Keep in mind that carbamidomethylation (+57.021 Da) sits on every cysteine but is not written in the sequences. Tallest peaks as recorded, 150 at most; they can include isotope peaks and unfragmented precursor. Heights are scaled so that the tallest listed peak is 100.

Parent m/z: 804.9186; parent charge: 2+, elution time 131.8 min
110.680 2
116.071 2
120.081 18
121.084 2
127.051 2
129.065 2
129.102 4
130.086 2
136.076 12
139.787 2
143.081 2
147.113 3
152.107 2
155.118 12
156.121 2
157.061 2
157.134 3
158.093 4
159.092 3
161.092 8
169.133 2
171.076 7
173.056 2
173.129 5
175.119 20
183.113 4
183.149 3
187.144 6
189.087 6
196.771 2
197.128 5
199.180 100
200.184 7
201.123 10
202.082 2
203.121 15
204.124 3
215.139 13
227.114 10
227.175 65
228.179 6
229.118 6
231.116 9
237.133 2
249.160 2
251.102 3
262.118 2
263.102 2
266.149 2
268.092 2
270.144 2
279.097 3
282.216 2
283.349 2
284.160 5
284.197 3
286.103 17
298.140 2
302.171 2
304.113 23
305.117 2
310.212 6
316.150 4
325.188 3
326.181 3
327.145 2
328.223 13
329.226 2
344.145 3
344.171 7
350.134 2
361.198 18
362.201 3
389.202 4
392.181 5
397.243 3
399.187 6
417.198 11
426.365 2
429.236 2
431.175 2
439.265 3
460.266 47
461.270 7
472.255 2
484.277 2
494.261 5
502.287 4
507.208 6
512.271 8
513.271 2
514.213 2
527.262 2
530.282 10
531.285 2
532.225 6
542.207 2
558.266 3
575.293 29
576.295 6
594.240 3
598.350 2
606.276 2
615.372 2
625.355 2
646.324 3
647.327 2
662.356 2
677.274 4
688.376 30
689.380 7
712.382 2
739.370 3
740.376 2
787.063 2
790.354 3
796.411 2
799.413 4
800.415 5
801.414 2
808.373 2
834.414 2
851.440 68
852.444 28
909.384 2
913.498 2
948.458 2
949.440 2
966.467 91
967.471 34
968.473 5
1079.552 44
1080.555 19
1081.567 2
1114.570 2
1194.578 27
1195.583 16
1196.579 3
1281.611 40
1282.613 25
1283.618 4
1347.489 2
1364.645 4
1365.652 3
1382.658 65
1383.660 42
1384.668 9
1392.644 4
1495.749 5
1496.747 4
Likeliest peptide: ILTSDIDYIDVWR
How sure: very strong, 99%
Formula: C74H113N17O23 | Monoisotopic mass: 1607.8195 Da | Share of listed intensity explained: 83% | Bond coverage: 12 of 12 | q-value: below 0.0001 | From protein: alcohol dehydrogenase (NADP(+)) (zgc:56622, A0A8P4G0F5)
Peak assignments:
y1: 175.119
y2: 361.198
y3: 460.266
y4: 575.293
y5: 688.376
y6: 851.440
y7: 966.467
y8: 1079.552
y9: 1194.578
y10: 1281.611
y11: 1382.658
y12: 1495.749
b2: 227.175
b3: 328.223
b5: 530.282
y1-NH3: 158.093
y2-NH3: 344.171
y4-NH3: 558.266
y6-NH3: 834.414
y7-H2O: 948.458
y7-NH3: 949.440
y11-H2O: 1364.645
y12-H2O++: 739.370
b3-H2O: 310.212
b4-H2O: 397.243
b5-H2O: 512.271
b6-H2O: 625.355
a2: 199.180
a5: 502.287
parent-NH3++: 796.411
int TS-CO: 161.092
int TS-H2O: 171.076
int LT-CO: 187.144
int TS: 189.087
int LT-H2O: 197.128
int DI-CO: 201.123
int LT: 215.139
int DI: 229.118
int DY-CO: 251.102
int DY: 279.097
int LTS-H2O: 284.160
int TSD-H2O: 286.103
int SDI-H2O: 298.140
int LTS: 302.171
int TSD: 304.113
int SDI: 316.150
int DID: 344.145
int IDY: 392.181
int LTSD: 417.198
int SDID: 431.175
int DIDY: 507.208
imm Y: 136.076
imm W: 159.092
a2 iso1: 200.184
b2 iso1: 228.179
int TSD iso1: 305.117
b3 iso1: 329.226
y2 iso1: 362.201
y3 iso1: 461.270
b5-H2O iso1: 513.271
b5 iso1: 531.285
y4 iso1: 576.295
y5 iso1: 689.380
y6 iso1: 852.444
y7 iso1: 967.471
y7 iso2: 968.473
y8 iso1: 1080.555
y8 iso2: 1081.567
y9 iso1: 1195.583
y9 iso2: 1196.579
y10 iso1: 1282.613
y10 iso2: 1283.618
y11-H2O iso1: 1365.652
y11 iso1: 1383.660
y11 iso2: 1384.668
y12 iso1: 1496.747

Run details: organism=Dicentrarchus labrax. Experimental condition: material: liver; time: 85 days of feeding. Proteolysis: trypsin. MS instrument: Q Exactive.